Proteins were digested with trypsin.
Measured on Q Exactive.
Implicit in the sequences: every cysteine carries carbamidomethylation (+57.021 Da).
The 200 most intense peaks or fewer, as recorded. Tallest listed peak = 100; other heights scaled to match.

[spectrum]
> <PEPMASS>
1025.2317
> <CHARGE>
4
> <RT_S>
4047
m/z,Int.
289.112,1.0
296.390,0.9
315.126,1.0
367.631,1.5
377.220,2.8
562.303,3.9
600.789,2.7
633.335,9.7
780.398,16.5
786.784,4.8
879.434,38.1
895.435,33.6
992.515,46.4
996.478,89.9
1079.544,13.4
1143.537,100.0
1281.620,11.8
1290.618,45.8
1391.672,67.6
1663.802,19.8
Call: GLLHSDQQLSSGGSTDSIVNTYSSNSATFFTDFANAMVK - probable, 90%
Mods: none; Molecular formula: C176H269N47O64S; Monoisotopic mass: 4096.8960 Da; Intensity explained: 96%; Bonds covered: 13 of 38; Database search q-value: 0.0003; Measured neutral mass: 4096.898 Da; Residues whose order the peaks leave open: G1-Q8, S11-S24, N25-A27, N35-A36, M37-K39
Identified fragments: 1143.537 -> y10, 996.478 -> y9, 1391.672 -> y12, 992.515 -> b9, 1290.618 -> y11, 879.434 -> b8, 895.435 -> y8, 1663.802 -> y15, 780.398 -> y7, 1079.544 -> b10, 633.335 -> y6, 562.303 -> y5, 377.220 -> y3, 289.112 -> int SSN